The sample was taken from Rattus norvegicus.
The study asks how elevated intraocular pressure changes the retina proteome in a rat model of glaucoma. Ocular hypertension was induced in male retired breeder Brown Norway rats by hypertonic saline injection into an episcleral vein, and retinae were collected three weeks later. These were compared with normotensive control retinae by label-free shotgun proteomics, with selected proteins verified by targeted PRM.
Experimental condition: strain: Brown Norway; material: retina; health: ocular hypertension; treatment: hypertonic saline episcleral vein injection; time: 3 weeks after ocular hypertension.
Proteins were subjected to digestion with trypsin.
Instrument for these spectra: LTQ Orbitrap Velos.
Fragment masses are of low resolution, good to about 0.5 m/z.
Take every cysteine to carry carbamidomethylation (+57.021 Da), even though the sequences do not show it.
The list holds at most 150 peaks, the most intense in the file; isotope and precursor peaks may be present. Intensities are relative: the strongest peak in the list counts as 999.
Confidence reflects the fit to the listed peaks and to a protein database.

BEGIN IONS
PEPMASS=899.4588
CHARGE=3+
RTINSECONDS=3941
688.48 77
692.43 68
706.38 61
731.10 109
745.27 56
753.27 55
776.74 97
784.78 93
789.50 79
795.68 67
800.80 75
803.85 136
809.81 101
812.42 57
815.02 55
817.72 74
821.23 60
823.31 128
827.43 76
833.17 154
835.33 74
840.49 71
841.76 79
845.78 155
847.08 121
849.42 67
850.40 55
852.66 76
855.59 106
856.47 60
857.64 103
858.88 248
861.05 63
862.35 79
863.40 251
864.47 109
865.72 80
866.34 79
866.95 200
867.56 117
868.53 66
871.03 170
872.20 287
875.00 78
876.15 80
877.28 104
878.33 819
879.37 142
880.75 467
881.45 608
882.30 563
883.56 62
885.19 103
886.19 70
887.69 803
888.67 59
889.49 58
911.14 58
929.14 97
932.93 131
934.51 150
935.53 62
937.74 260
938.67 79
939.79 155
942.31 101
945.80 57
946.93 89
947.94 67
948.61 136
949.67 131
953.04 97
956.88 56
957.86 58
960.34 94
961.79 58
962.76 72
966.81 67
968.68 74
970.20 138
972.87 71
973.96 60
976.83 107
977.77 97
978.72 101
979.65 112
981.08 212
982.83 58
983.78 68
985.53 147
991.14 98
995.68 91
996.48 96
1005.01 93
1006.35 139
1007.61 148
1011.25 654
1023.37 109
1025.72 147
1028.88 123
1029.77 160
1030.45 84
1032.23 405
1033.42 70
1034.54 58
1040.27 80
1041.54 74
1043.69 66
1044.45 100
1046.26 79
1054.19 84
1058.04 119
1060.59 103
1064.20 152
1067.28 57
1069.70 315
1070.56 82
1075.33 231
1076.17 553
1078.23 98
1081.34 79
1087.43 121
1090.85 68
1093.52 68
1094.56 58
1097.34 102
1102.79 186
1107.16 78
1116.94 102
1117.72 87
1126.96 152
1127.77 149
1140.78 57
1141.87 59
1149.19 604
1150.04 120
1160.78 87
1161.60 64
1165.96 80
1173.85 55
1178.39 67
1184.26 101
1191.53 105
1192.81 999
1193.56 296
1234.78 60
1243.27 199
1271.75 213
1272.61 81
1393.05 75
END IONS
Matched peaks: 1192.81 y22++, 1011.25 y19++, 1149.19 y21++, 880.75 y25+++, 1069.70 b21++, 937.74 y18++, 1271.75 y24++, 1243.27 y23++, 1007.61 b10, 823.31 b8, 1191.53 b12, 1093.52 y10, 706.38 y6, 1094.56 y10 isotope
Peptide call: GPGTSFEFALAIVEALSGKDM[Oxidation]ANQVK (99%)
Modifications: oxidation on M21
Molecular formula: C119H190N30O39S
Calculated monoisotopic mass: 2695.3527 Da
Error: +0.7 ppm
Backbone bonds with an ion: 12 of 25
Species: Rattus norvegicus